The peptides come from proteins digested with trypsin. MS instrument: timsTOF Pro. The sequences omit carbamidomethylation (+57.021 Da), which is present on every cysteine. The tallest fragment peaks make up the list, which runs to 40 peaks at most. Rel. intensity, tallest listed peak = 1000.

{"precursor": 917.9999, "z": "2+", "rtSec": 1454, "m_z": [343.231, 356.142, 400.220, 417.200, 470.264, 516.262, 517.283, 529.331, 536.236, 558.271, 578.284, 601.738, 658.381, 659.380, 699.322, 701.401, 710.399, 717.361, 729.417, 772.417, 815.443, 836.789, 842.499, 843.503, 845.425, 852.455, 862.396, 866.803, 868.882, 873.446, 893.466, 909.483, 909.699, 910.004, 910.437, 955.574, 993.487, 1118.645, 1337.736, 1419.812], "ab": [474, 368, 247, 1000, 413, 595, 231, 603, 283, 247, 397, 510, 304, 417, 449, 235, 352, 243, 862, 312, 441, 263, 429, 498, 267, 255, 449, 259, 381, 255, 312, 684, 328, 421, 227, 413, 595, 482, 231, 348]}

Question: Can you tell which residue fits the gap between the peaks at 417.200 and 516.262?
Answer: The observed gap, 99.062, agrees with the residue mass of valine (V), 99.068.

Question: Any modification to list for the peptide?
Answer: No, none.

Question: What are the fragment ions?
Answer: y3+ 343.231 | b4+ 417.200 | b5+ 516.262 | y5+ 529.331 | y6+ 658.381 | b7-H2O+ 699.322 | y7+ 729.417 | y15-NH3++ 815.443 | y8+ 842.499 | b8-H2O+ 862.396 | precursor-NH3++ 909.483 | y9+ 955.574 | b9+ 993.487 | y10+ 1118.645

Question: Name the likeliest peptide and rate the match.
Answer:
#1 STDIVNSYILAESVPVK | 99%

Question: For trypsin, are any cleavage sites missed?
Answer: The peptide contains none.

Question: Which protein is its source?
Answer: Alanine--tRNA ligase (ALA1, A0A099P4F1, Pichia kudriavzevii), residues 986 to 1002; it is shared, with other genes numbering 3.

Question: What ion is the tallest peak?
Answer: The ion at m/z 417.200 is b4+, corresponding to the first 4 residues (STDI), charge 1+.

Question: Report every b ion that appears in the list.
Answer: b4, b5 and b9.